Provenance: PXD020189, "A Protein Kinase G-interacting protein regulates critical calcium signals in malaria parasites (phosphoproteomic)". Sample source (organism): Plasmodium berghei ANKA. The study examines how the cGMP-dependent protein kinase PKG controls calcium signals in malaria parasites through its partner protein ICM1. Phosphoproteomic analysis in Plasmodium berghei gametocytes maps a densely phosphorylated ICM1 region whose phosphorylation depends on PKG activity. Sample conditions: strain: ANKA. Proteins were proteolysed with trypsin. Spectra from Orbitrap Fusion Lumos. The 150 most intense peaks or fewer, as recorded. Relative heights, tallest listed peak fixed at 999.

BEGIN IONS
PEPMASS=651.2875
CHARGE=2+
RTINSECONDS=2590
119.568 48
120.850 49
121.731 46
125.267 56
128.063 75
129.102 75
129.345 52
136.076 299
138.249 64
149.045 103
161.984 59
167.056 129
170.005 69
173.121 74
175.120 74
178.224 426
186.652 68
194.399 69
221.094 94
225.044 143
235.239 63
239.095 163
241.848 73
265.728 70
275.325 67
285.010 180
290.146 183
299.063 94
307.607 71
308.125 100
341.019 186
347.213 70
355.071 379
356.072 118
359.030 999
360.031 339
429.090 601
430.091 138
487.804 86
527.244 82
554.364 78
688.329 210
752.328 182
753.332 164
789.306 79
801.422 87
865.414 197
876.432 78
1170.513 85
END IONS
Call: YGSELSM[+15.9949]IDDR
Confidence: firm
Runners-up: n/a
PTMs: oxidation on M7
Formula: C53H84N14O22S
Precursor error: -0.1 ppm
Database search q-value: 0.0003
From protein: Serine repeat antigen 1 (PBANKA_0305100, A0A509AH14)
Peak identities: imm Y 136.08 | y1 175.12 | b2 221.09 | y2 290.15 | b3 308.13 | y6-CH4SO 688.33 | y6 752.33 | y6 isotope 753.33 | y7 865.41